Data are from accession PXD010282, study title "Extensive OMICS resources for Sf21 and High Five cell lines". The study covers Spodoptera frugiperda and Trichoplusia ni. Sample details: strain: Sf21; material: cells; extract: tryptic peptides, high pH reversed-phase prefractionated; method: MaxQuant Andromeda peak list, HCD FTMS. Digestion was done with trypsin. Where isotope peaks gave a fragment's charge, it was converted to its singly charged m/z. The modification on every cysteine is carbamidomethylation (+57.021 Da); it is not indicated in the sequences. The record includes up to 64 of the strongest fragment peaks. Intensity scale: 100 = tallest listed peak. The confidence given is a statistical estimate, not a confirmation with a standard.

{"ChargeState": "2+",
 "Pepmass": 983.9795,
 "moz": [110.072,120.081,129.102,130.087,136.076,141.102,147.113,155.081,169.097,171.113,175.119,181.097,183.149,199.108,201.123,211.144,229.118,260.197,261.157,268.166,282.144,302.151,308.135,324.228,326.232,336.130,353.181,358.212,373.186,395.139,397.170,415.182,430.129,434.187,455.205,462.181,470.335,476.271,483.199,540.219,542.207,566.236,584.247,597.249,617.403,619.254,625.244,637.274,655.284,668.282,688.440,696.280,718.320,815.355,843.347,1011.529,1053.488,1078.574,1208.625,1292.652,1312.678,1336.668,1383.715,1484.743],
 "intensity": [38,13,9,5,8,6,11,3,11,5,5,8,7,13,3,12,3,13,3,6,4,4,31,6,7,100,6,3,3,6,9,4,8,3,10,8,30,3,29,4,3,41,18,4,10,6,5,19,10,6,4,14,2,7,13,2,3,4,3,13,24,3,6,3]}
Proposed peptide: TN[-17.0265]HFTAPGFCYAFPLLK 70%
Neutral mass: 1965.944 Da
Fragment assignments: 110.072 imm. H; 120.081 imm. F; 129.102 y1-18; 130.087 y1-17; 136.076 imm. Y; 141.102 AP-28 internal; 147.113 y1; 155.081 PG internal; 169.097 AP internal; 183.149 PL-28 internal; 211.144 PL internal; 260.197 y2; 302.151 PGF internal; 308.135 a3; 324.228 PLL internal; 336.130 b3; 358.212 FPL internal; 373.186 APGF internal; 395.139 CYA internal; 455.205 a4; 462.181 PGFC internal; 470.335 y4; 483.199 b4; 542.207 FCYA internal; 566.236 b5-18; 584.247 b5; 617.403 y5; 625.244 PGFCY internal; 637.274 b6-18; 655.284 b6; 688.440 y6; 696.280 PGFCYA internal; 1011.529 y8; 1312.678 y11; 1383.715 y12